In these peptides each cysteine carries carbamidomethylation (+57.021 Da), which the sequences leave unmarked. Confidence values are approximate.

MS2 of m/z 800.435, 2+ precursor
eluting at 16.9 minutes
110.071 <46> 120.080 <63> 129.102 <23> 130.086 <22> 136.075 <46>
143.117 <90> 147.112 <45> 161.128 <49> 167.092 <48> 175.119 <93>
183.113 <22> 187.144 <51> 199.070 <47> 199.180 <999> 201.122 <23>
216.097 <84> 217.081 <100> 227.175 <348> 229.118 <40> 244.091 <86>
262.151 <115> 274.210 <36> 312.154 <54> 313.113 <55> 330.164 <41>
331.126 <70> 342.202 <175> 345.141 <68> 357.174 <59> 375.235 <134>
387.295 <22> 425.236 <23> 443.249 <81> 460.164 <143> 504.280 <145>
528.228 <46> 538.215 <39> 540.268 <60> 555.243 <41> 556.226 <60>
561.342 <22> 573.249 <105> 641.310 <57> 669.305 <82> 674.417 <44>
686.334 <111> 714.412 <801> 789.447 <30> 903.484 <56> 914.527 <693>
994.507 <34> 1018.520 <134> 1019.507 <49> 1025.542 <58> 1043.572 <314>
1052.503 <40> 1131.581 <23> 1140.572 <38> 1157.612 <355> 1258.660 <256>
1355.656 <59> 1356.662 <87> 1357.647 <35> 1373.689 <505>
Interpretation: LIDTNELSPIELSR, 99%
Mods: none; Chemical formula: C69H118N18O25; Theoretical neutral mass: 1598.8516 Da; Explained intensity: 81%; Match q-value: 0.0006; From protein: Probable UDP-glucose:glycoprotein glucosyltransferase A (ggtA, Q8T191); Protein positions: 419-432; Taxon: Dictyostelium discoideum; Residues the ladder does not order: L7-S8, P9-I10
Identified fragments:
110.071 <46> [?] 120.080 <63> [?] 129.102 <23> [?] 130.086 <22> [?] 136.075 <46> [?]
143.117 <90> [?] 147.112 <45> [?] 161.128 <49> [?] 167.092 <48> [?] 175.119 <93> [y1+]
183.113 <22> [internal LS-H2O] 187.144 <51> [?] 199.070 <47> [internal DT-H2O] 199.180 <999> [a2+] 201.122 <23> [internal LS]
216.097 <84> [internal TN] 217.081 <100> [internal DT] 227.175 <348> [b2+] 229.118 <40> [internal ID] 244.091 <86> [internal NE]
262.151 <115> [y2+] 274.210 <36> [?] 312.154 <54> [internal IDT-H2O] 313.113 <55> [internal DTN-H2O] 330.164 <41> [internal IDT]
331.126 <70> [internal DTN] 342.202 <175> [b3+] 345.141 <68> [internal TNE] 357.174 <59> [internal NEL] 375.235 <134> [y3+]
387.295 <22> [?] 425.236 <23> [b4-H2O+] 443.249 <81> [b4+] 460.164 <143> [internal DTNE] 504.280 <145> [y4+]
528.228 <46> [?] 538.215 <39> [?] 540.268 <60> [b5-NH3+] 555.243 <41> [?] 556.226 <60> [?]
561.342 <22> [?] 573.249 <105> [?] 641.310 <57> [?] 669.305 <82> [b6-NH3+] 674.417 <44> [?]
686.334 <111> [b6+] 714.412 <801> [y6+] 789.447 <30> [?] 903.484 <56> [?] 914.527 <693> [y8+]
994.507 <34> [?] 1018.520 <134> [?] 1019.507 <49> [?] 1025.542 <58> [?] 1043.572 <314> [y9+]
1052.503 <40> [?] 1131.581 <23> [?] 1140.572 <38> [?] 1157.612 <355> [y10+] 1258.660 <256> [y11+]
1355.656 <59> [?] 1356.662 <87> [y12-NH3+] 1357.647 <35> [?] 1373.689 <505> [y12+]

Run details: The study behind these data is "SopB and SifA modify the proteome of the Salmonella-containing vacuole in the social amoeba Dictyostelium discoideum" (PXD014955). Species in the dataset: Dictyostelium discoideum and Salmonella enterica subsp. enterica serovar Typhimurium str. 14028S. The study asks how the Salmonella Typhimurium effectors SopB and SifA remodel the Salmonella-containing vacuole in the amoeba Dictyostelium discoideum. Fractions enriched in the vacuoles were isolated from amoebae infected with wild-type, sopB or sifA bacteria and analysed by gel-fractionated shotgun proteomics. The digestion used trypsin. Tandem mass spectra were obtained on Q Exactive by means of HCD fragmentation.